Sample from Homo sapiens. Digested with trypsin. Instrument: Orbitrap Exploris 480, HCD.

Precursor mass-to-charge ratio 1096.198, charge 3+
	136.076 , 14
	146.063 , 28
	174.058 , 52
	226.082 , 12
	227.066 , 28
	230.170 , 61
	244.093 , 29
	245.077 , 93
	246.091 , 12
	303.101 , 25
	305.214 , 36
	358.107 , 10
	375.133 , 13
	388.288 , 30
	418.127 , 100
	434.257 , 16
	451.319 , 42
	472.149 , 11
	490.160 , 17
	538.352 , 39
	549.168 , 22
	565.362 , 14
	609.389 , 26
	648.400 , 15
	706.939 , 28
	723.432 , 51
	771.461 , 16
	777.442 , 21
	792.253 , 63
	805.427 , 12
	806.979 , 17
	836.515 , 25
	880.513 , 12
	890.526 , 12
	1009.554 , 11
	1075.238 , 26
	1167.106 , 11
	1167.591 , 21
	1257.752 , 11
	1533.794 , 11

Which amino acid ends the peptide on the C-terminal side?
Lysine, written K.

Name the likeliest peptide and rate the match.
[Acetyl]-MEDMNEYSNIEEFAEGSK[TMTpro]INASK[TMTpro], probability 0.99

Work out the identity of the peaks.
418.127 b3 | 245.077 int. ED | 792.253 b6 | 174.058 b1 | 723.432 y4 | 451.319 y1 | 538.352 y2 | 305.214 tag ion | 244.093 int. NE | 227.066 int. ED-H2O | 146.063 a1 | 706.939 y8++ | 609.389 y3 | 836.515 y5 | 303.101 b2 | 549.168 b4 | 806.979 y10++ | 490.160 int. EDMN | 771.461 y9++ | 136.076 imm(Y) | 375.133 int. MNE | 246.091 int. MN | 226.082 int. NE-H2O | 880.513 y11++ | 1009.554 y13++

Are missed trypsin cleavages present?
Yes: after K18 (1 in all).

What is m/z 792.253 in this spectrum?
The ion at m/z 792.253 is b6, corresponding to the first 6 residues (MEDMNE), charge 1+.